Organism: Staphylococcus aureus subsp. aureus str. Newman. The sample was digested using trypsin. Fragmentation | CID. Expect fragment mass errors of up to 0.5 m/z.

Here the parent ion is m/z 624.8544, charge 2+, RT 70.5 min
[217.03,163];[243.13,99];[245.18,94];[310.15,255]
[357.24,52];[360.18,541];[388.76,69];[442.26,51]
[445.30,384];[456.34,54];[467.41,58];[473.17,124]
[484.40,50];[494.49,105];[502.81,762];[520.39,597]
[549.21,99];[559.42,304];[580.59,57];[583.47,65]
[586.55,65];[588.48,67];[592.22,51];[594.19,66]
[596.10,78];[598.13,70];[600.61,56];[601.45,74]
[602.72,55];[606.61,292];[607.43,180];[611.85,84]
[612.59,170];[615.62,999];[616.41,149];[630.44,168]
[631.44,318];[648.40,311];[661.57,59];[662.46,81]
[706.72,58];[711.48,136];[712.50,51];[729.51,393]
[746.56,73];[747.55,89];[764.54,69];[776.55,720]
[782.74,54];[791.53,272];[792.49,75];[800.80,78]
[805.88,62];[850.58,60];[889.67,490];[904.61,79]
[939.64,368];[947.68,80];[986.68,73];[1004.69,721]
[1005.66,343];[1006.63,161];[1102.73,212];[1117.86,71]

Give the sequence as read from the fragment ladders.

The precursor ion (m/z 624.8544, charge 2+) has a neutral mass of 1247.694 Da.

y series from the C-terminal end, starting value H2O + H+ (19.018):
y2 310.15: +291.13 = a gap that may be C(+57.02) + M, or K/Q + Y (this step gives no order)
y4 520.39: +210.24 = a gap that may be L/I + P (this step gives no order)
y5 648.40: +128.01 = K/Q
y6 776.55: +128.15 = K/Q
y7 889.67: +113.12 = L/I
y8 1004.69: +115.02 = D
y9 1117.86: +113.17 = L/I
MH+ minus the last y ion: 130.84 = M

We read the b series from the N-terminus, starting from a proton (1.007):
b2 245.18: +244.17 = a gap that may be D + E, or F + P, or L/I + M, or M(+15.99) + P (this step gives no order)
b3 360.18: +115.00 = D
b5 601.45: +241.27 = a gap that may be K/Q + L/I (this step gives no order)
b6 729.51: +128.06 = K/Q
b8 939.64: +210.13 = a gap that may be L/I + P (this step gives no order)
b9 1102.73: +163.09 = Y
From the final b ion to the full peptide (MH+, water subtracted): 127.96 = K/Q

From these steps alone: MLDL(K/Q)(K/Q)<gap 210.13>Y(K/Q). L is written for L/I.

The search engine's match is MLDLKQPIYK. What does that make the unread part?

- PI: calculated 210.137, observed 210.13
Calculated mass 1247.695 Da; observed 1247.694 Da.

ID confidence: 99%
Identified fragments:
  615.62 p-H2O^2
  502.81 y8^2
  1004.69 y8
  776.55 y6
  520.39 y4
  360.18 b3
  889.67 y7
  729.51 b6
  445.30 y7^2 or a4
  939.64 b8
  1005.66 y8 iso1
  631.44 y5-NH3
  648.40 y5
  559.42 y9^2
  310.15 y2
  1102.73 b9
  630.44 y5-H2O
  711.48 b6-H2O
  245.18 b2
  601.45 b5
  986.68 y8-H2O
  1117.86 y9
  388.76 y6^2
  583.47 b5-H2O
  456.34 b4-NH3